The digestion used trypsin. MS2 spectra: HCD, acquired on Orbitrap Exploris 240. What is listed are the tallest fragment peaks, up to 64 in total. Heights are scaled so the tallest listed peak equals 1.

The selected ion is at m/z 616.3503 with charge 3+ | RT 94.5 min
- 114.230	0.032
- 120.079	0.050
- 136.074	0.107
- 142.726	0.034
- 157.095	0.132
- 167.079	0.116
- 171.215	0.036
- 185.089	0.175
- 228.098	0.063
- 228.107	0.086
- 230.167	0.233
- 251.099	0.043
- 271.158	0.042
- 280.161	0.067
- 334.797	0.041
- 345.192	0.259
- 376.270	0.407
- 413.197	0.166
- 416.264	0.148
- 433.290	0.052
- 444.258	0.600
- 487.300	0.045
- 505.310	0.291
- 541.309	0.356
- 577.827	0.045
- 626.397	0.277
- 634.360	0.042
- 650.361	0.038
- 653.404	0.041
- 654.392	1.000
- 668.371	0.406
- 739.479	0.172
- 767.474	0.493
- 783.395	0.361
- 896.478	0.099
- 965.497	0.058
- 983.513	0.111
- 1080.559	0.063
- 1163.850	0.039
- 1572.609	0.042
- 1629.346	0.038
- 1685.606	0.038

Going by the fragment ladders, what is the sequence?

The neutral mass of the precursor (m/z 616.3503, 3+) is 1846.029 Da.

y ladder, starting at 19.018 for water plus a proton, read from the C-terminus:
y1 376.270: +357.252 = K(+229.16)
y2 505.310: +129.040 = E
y3 668.371: +163.061 = Y
y4 783.395: +115.024 = D
y5 896.478: +113.083 = L/I
y6 983.513: +87.035 = S
y7 1080.559: +97.046 = P
From the final y ion to the full peptide (MH+): 766.48 = a gap of unknown composition

The b series is read from the N-terminus and starts from a proton (1.007):
b1 345.192: +344.185 = D with the terminal +229.16
b2 444.258: +99.066 = V
b3 541.309: +97.051 = P
b4 654.392: +113.083 = L/I
b5 767.474: +113.082 = L/I

This spectrum was matched to (tmt)-DVPLLPSLDYEK(tmt), which has a computed mass of 1846.049 Da. Telling L from I takes more than these masses.

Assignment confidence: 99%
Assigned peaks: imm Y (136.074); int PS-CO (157.095); int PS-H2O (167.079); int PS (185.089); whole tag (230.167); b1 (345.192); y1 (376.270); int PSLD (413.197); a2 (416.264); b2 (444.258); y2-H2O (487.300); y2 (505.310); b3 (541.309); a4 (626.397); y3-H2O (650.361); b4 (654.392); y3 (668.371); a5 (739.479); b5 (767.474); y4 (783.395); y5 (896.478); y6-H2O (965.497); y6 (983.513); y7 (1080.559)